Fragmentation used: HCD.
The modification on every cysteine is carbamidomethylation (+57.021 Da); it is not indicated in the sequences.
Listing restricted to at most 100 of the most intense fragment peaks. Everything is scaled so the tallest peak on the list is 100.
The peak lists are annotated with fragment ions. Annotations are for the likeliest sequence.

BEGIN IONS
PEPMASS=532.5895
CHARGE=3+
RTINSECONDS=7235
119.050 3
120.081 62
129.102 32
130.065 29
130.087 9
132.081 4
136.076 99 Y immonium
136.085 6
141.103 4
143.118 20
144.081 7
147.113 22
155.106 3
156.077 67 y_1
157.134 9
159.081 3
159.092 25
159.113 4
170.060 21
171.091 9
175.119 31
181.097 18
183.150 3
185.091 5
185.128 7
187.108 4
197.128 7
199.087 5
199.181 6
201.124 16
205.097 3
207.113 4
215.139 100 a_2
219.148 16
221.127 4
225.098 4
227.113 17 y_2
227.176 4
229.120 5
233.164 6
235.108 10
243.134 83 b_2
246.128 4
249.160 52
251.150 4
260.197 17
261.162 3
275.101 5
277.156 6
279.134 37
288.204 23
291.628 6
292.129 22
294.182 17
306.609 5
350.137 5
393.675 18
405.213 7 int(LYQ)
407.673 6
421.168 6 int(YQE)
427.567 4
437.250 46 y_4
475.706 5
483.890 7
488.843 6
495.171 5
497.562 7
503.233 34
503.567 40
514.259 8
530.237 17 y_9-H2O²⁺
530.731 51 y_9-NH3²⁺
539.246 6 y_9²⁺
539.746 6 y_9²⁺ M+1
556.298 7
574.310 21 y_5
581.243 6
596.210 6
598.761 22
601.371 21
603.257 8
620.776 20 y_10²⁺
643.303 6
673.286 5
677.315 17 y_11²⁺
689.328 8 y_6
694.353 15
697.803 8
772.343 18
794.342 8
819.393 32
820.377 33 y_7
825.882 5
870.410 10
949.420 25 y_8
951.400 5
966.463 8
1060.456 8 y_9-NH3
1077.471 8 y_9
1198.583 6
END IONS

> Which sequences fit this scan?
LELYQEMDHPLAH
How sure: high
Competing matches: none

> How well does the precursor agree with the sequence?
Referenced to the computed m/z of 532.5889, the error is +1.1 ppm.

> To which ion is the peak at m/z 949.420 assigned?
The peak at m/z 949.420 comes from y_8, that is, the last 8 residues (EMDHPLAH), charge 1+.

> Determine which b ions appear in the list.
b2.

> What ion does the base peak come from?
mz=215.139; ion=a_2; description=the first 2 residues (LE), charge 1+, minus CO